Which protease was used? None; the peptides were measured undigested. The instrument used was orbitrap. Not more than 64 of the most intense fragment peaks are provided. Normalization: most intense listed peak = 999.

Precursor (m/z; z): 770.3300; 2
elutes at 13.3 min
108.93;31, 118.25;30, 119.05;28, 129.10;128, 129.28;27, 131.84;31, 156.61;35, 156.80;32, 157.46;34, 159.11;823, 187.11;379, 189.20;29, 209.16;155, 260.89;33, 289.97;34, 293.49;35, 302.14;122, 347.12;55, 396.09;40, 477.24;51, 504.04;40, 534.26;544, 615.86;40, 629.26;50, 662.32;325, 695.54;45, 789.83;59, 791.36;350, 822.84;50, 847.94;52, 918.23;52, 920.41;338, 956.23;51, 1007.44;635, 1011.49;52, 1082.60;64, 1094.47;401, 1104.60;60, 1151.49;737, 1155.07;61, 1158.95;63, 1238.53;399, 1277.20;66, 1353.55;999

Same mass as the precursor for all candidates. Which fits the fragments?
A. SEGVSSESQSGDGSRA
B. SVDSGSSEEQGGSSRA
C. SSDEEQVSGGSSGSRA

Answer: B

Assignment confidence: 99%
Explained peaks: 159.11 (a2); 187.11 (b2); 302.14 (b3); 347.12 (DSGS internal); 477.24 (y5); 534.26 (y6); 662.32 (y7); 791.36 (y8); 920.41 (y9); 1007.44 (y10); 1094.47 (y11); 1151.49 (y12); 1238.53 (y13); 1353.55 (y14)